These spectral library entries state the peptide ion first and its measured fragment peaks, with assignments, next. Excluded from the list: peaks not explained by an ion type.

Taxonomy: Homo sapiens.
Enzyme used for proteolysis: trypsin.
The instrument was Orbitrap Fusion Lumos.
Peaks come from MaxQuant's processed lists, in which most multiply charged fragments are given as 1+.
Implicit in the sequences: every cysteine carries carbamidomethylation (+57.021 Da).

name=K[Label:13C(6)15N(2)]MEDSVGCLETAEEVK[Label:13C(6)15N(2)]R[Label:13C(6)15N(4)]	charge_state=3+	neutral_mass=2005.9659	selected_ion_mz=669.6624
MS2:
[1870.8645] 70 <y16> | [1739.8231] 51 <y15> | [1309.6571] 18 <y11> | [1157.5035] 21 <b10> | [1092.6033] 8 <y9>
[1028.4650] 32 <b9> | [979.5171] 72 <y8> | [961.5053] 11 <y8-18> | [915.3807] 64 <b8> | [861.4056] 8 <y15-18^2+>
[850.4748] 100 <y7> | [755.3491] 19 <b7> | [749.4278] 56 <y6> | [748.3829] 17 <y13^2+> | [698.3260] 22 <b6>
[678.3907] 40 <y5> | [655.3321] 8 <y11^2+> | [629.7805] 6 <b11^2+> | [599.2557] 6 <b5> | [549.3477] 18 <y4>
[546.8041] 7 <y9^2+> | [512.2254] 12 <b4> | [490.2614] 14 <y8^2+> | [481.2563] 7 <y8-18^2+> | [458.1942] 9 <b8^2+>
[425.7409] 16 <y7^2+> | [420.3051] 7 <y3> | [375.2180] 6 <y6^2+> | [185.1271] 13 <y1> | [133.0431] 5 <Imm-C(cam)>
Confidence: 99%

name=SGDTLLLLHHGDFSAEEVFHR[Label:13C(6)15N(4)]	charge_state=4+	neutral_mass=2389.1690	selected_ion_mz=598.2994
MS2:
[1916.9615] 72 <y16> | [1803.8827] 100 <y15> | [1693.8271] 43 <b16> | [984.4795] 25 <y8> | [897.4401] 33 <y7>
[879.4379] 21 <y7-18> | [826.4081] 66 <y6> | [697.3668] 50 <y5> | [639.6628] 31 <y16^3+> | [568.3247] 42 <y4>
[474.2211] 19 <b5> | [469.2560] 73 <y3> | [456.2088] 20 <b5-18> | [361.1359] 23 <b4> | [260.0878] 35 <b3>
[185.1275] 27 <y1> | [145.0608] 39 <b2> | [120.0808] 44 <Imm-F> | [110.0712] 32 <Imm-H>
Confidence: 99%